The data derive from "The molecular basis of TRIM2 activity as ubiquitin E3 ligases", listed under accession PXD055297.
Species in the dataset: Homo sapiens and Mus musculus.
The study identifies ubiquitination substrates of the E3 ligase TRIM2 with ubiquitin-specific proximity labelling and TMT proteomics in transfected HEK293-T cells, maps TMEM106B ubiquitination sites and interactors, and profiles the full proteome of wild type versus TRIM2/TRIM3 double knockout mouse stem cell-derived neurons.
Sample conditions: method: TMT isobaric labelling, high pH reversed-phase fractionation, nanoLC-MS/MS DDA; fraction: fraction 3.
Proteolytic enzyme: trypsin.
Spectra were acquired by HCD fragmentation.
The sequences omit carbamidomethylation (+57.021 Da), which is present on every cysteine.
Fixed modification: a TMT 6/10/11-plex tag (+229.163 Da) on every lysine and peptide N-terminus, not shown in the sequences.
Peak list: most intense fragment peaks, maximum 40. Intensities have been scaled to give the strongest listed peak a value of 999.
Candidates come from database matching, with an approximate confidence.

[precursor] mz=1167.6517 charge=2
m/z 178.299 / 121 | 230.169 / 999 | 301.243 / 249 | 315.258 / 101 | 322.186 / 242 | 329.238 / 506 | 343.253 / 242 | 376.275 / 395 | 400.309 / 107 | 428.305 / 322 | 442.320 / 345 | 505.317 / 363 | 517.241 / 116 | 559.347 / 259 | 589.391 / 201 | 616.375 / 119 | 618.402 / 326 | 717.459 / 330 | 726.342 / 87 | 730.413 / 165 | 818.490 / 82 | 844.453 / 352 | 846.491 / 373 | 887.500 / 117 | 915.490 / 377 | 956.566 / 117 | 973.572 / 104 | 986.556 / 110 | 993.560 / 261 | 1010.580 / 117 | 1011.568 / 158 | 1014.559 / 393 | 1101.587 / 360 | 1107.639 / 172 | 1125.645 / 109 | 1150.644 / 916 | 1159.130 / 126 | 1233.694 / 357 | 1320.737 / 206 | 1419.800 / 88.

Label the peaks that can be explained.
376.275 y1, 505.317 y2, 618.402 y3, 1233.694 y8, 1320.737 y9, 1419.800 y10, 329.238 b1, 428.305 b2, 559.347 b3, 730.413 b5, 844.453 b6, 915.490 b7, 1014.559 b8, 1101.587 b9, 956.566 y6-NH3, 301.243 a1, 400.309 a2, 887.500 a7, 1159.130 parent-NH3++, 517.241 internal PYQQ, 230.169 cleaved tag

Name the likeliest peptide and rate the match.
  VVMGNNAVSPYQQVIEK (0.99)

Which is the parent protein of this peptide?
Eukaryotic translation initiation factor 3 subunit E (EIF3E, P60228, Homo sapiens), residues 391 to 407.

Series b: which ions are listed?
b1, b2, b3, b5, b6, b7, b8 and b9.